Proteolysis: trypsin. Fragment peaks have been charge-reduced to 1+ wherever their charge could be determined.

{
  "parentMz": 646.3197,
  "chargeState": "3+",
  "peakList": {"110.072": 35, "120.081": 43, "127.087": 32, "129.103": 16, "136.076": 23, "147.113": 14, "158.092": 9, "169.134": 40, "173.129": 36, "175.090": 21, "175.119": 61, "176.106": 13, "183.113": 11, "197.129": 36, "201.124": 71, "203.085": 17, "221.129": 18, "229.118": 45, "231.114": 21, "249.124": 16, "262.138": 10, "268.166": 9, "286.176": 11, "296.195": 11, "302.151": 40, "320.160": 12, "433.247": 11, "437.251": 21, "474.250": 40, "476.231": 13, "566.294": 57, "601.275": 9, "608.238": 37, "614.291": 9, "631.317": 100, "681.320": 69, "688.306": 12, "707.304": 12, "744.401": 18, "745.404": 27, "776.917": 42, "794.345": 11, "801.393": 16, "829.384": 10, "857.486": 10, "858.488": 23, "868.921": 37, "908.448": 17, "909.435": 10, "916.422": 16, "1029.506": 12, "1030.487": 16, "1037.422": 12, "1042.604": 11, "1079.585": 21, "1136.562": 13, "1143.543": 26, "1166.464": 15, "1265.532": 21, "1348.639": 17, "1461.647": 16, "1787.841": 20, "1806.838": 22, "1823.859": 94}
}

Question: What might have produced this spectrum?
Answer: ISTMRPDIDNIDEYVR
Confidence: 99%

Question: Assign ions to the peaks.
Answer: imm Y = 136.076, y1-NH3 = 158.092, a2 = 173.129, y1 = 175.119, b2-H2O = 183.113, b2 = 201.124, y3 = 437.251, int(STMR) = 476.231, y4 = 566.294, y5 = 681.320, b7 = 801.393, y14^2+ = 868.921, y7 = 908.448, b9 = 1029.506, y9 = 1136.562, b10 = 1143.543, y11 = 1348.639, y15-NH3 = 1806.838, y15 = 1823.859

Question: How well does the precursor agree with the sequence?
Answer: The error is +0.6 ppm, given a calculated m/z of 646.3193.